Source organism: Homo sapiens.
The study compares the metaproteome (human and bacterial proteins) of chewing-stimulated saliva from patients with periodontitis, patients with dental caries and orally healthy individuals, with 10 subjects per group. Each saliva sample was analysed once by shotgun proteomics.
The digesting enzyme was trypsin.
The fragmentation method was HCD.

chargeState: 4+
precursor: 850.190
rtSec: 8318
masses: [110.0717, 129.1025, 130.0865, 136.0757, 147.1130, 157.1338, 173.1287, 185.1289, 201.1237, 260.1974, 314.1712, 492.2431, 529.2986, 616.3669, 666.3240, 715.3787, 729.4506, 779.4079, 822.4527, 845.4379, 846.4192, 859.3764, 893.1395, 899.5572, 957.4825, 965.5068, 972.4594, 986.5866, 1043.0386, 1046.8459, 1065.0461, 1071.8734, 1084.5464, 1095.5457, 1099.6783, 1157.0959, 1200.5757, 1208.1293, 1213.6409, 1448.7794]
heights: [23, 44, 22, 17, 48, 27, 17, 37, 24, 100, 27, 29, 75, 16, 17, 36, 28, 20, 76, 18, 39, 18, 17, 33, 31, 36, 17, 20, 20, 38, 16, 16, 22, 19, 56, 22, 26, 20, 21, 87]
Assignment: IAEYMNHLIDIGVAGFRLDASKHMWPGDIK 0.50; or IAEYMNHLIDIGVAGFRIDASKHMWPGDIK 0.50
Leucine and isoleucine cannot be told apart here.
Observed mass: 3396.731 Da
Ion assignments (top candidate): 110.0717 (H immonium), 129.1025 (y1-H2O), 130.0865 (y1-NH3), 136.0757 (Y immonium), 147.1130 (y1), 157.1338 (a2), 185.1289 (b2), 260.1974 (y2), 314.1712 (b3), 492.2431 (y8 2+), 529.2986 (y5), 715.3787 (y6), 846.4192 (y7), 859.3764 (b7), 972.4594 (b8), 1043.0386 (y19 2+), 1046.8459 (b28 3+), 1065.0461 (b19 2+), 1071.8734 (y28 3+), 1084.5464 (b29 3+), 1095.5457 (y29 3+), 1157.0959 (y21 2+), 1200.5757 (b10), 1208.1293 (b22 2+), 1213.6409 (y22 2+)